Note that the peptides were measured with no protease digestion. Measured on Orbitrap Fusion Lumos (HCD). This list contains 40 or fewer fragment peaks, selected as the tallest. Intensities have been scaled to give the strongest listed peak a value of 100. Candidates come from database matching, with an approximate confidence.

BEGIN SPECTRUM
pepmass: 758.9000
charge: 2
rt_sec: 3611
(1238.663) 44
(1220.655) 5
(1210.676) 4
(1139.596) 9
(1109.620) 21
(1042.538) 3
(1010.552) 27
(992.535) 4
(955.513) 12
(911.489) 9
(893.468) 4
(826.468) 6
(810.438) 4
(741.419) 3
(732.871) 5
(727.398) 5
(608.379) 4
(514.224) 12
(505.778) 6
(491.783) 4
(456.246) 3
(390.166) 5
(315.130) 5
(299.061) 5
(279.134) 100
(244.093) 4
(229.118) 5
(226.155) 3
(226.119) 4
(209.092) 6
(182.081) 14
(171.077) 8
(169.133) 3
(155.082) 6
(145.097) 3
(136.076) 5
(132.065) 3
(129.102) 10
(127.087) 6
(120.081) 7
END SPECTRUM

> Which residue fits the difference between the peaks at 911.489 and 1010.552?
The spacing comes out at 99.063. That corresponds to valine (V), residue mass 99.068.

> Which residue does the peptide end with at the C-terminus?
Tyrosine [Y].

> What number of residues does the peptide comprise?
14 residues in total.

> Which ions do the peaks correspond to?
y1 at 182.081 | y2 at 279.134 | b6 at 608.379 | b8 at 810.438 | b9 at 911.489 | b9²⁺ at 456.246 | b10 at 1010.552 | b10²⁺ at 505.778 | b11 at 1109.620 | b12 at 1238.663 | y3-H2O at 390.166 | b9-H2O at 893.468 | b10-H2O at 992.535 | b12-H2O at 1220.655 | a2 at 169.133 | a12 at 1210.676 | internal-PK at 226.155 | internal-VE at 229.118 | immonium Y at 136.076

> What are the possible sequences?
  VPSPKVSDTVVEPY	0.99

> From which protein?
Tubulin beta-3 chain (TUBB3, Q13509), residues 170 to 183; number of other genes with the same peptide: 3.